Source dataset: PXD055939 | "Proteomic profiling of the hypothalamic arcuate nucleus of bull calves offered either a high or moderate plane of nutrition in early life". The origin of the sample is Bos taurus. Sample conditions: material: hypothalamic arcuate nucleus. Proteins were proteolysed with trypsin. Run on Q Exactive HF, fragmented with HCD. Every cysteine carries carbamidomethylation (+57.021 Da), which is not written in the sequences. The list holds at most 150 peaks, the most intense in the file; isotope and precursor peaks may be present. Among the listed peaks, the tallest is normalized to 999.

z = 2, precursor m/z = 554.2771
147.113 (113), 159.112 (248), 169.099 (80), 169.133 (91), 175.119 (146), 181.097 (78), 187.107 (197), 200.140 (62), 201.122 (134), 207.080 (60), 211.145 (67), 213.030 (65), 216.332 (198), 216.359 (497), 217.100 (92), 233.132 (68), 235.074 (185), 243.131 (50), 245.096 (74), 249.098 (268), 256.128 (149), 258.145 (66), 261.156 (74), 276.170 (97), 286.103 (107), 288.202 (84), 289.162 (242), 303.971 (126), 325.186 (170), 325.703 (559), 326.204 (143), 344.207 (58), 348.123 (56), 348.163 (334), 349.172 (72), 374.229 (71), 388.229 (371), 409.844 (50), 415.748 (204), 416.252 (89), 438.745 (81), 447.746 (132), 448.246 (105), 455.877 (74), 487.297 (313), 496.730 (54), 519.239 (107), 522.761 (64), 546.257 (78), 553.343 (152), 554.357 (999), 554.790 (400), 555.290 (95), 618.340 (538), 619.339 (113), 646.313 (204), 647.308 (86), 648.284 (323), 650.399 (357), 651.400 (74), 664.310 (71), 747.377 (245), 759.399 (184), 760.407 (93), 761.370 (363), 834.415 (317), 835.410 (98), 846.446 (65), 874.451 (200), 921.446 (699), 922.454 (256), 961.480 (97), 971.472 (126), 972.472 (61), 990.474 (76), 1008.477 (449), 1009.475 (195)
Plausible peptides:
- VSSSEMVVGGR, 99%
PTMs: none
Calculated mass: 1106.5390 Da
Bond coverage: 9 of 10
Precursor neutral mass: 1106.540 Da
Order not shown by the fragments: none
Fragment assignments:
175.119: y1
289.162: y3
388.229: y4
487.297: y5
618.340: y6
747.377: y7
834.415: y8
921.446: y9
1008.477: y10
187.107: b2
990.474: y10-H2O
169.099: b2-H2O
256.128: b3-H2O
159.112: a2
348.123: int(SEM)
619.339: y6 13C
922.454: y9 13C
1009.475: y10 13C